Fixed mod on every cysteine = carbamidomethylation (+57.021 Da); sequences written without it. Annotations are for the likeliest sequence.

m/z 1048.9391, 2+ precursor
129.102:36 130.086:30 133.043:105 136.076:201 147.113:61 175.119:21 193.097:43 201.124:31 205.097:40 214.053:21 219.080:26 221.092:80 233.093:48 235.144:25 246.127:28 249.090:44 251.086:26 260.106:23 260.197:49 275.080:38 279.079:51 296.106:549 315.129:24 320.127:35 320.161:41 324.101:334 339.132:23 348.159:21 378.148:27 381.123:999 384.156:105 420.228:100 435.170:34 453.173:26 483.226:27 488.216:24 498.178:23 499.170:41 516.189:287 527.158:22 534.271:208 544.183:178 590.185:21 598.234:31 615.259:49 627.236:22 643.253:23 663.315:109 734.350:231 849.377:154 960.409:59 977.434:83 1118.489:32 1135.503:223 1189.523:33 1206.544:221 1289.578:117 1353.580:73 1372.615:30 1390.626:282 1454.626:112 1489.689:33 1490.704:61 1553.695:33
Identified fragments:
m/z 129.102: y1-18
m/z 130.086: y1-17
m/z 133.043: a1
m/z 136.076: immonium Y
m/z 147.113: y1
m/z 193.097: int. YG-28
m/z 201.124: int. VT
m/z 219.080: int. M(ox)A
m/z 221.092: int. YG
m/z 249.090: int. TM(ox)
m/z 260.197: y2
m/z 275.080: int. NC
m/z 296.106: a2
m/z 315.129: int. AQD
m/z 320.127: int. TM(ox)A
m/z 320.161: int. GYV
m/z 324.101: b2
m/z 348.159: int. VTM(ox)
m/z 381.123: b3
m/z 384.156: int. YGY
m/z 420.228: y3
m/z 483.226: int. YGYV
m/z 516.189: a4
m/z 534.271: y4
m/z 544.183: b4
m/z 615.259: a5
m/z 643.253: b5
m/z 663.315: y5
m/z 734.350: y6
m/z 849.377: y7
m/z 960.409: y8-17
m/z 977.434: y8
m/z 1135.503: y10
m/z 1189.523: y11-17
m/z 1206.544: y11
m/z 1289.578: y12-64
m/z 1353.580: y12
m/z 1390.626: y13-64
m/z 1454.626: y13
m/z 1489.689: y14-64
m/z 1553.695: y14
Interpretation: CYGYVTM(ox)ASAQDAENCIK
Estimated probability: 99%
Elemental formula: C86H133N23O32S3
Theoretical neutral mass: 2095.8649 Da
Precursor error: -0.6 ppm
Stretches of unproven order: C1-Y2, S9-A10

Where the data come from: The study covers Spodoptera frugiperda and Trichoplusia ni. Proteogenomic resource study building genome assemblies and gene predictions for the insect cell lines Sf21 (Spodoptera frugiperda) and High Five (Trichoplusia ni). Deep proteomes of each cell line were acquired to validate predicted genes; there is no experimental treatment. Sample conditions: strain: Sf21; material: cells; extract: tryptic peptides, high pH reversed-phase prefractionated; method: MaxQuant Andromeda peak list, HCD FTMS. Protein digestion was performed with trypsin. Charge deconvolution was applied to those fragments whose charge was readable.